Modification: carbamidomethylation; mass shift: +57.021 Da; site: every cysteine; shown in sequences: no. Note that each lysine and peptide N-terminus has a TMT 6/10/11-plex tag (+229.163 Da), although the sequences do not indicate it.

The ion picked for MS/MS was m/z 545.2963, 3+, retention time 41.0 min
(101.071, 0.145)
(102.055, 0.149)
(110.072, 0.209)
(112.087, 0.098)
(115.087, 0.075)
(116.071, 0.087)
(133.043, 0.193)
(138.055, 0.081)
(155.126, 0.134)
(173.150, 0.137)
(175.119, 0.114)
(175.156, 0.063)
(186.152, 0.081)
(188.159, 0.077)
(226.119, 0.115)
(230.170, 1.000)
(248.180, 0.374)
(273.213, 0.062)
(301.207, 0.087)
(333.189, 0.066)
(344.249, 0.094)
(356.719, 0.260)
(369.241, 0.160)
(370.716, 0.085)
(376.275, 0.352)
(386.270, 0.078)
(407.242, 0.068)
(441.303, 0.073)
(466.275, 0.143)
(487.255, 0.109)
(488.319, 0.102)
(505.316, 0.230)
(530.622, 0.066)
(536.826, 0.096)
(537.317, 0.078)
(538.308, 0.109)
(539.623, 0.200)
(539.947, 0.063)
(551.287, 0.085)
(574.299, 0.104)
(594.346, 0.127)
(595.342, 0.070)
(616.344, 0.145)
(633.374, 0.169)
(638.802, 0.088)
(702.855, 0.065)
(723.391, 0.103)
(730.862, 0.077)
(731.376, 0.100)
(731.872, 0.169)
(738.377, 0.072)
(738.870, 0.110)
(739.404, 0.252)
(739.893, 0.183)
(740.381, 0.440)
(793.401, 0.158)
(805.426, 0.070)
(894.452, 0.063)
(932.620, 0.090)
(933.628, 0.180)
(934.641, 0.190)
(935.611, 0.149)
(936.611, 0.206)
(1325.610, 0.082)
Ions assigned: 376.275 [y1+ +K]; 505.316 [y2+ +E]; 633.374 [y3+ +Q]; 793.401 [y4+ +C]; 894.452 [y5+ +T]; 386.270 [b1+ +R]; 370.716 [b4++ +PQE]; 616.344 [y3-NH3+]; 723.391 [b4-NH3+]; 539.623 [p-NH3+++]; 101.071 [immonium Q]; 102.055 [immonium E]; 112.087 [immonium R-NH3]; 133.043 [immonium C(cam)]; 230.170 [tag ion]
What it could be: {"RPQETCQEK": 0.99}
Modifications: only the fixed ones
Elemental formula: C62[13C]8H118N18[15N]2O22S
Bond coverage: 6 of 8
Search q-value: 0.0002
Species: Equus caballus
Neutral mass: 1632.867 Da

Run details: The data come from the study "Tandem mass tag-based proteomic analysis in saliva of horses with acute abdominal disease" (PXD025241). This sample is of Equus caballus origin. The study asks how the salivary proteome of horses changes with acute abdominal disease, to find possible biomarkers. Saliva from diseased horses and healthy horses was labelled with TMT 6-plex and run in multiplexed sets, each containing a pooled internal standard. Experimental condition: material: saliva; mixed conditions: acute abdominal disease and healthy horses with pooled internal standard. Proteins were cut into peptides with trypsin. Data acquired on Q Exactive Plus.